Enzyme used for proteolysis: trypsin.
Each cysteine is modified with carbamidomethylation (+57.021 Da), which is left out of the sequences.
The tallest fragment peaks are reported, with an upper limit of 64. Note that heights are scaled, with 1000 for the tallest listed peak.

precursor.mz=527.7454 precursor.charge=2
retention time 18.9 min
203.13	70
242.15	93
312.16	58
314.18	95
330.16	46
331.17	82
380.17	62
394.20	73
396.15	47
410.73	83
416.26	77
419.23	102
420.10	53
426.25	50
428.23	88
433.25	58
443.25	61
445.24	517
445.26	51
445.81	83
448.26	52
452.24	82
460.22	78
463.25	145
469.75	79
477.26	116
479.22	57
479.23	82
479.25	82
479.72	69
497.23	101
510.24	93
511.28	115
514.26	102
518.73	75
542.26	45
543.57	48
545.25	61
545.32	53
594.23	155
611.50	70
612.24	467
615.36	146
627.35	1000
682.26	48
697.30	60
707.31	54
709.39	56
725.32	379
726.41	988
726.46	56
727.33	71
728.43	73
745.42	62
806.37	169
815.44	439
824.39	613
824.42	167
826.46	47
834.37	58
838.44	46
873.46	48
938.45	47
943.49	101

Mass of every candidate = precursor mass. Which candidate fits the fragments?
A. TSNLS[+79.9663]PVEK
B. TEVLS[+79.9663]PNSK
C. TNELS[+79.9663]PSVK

Pick B, TEVLS[+79.9663]PNSK. Matching b and y ions: 0 for A, 7 for B and 0 for C.

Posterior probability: 95%
Peak annotations: y6-H3PO4+ (627.35) | y7-H3PO4+ (726.41) | y7+ (824.39) | y4+ (445.24) | y5+ (612.24) | y6+ (725.32) | y7-H2O+ (806.37) | y5-H2O+ (594.23) | y5-H3PO4+ (514.26) | y6-H3PO4++ (314.18) | y8-H3PO4++ (428.23) | parent-H2O++ (518.73) | b4+ (443.25) | b3-H2O+ (312.16) | b6+ (707.31) | b3+ (330.16)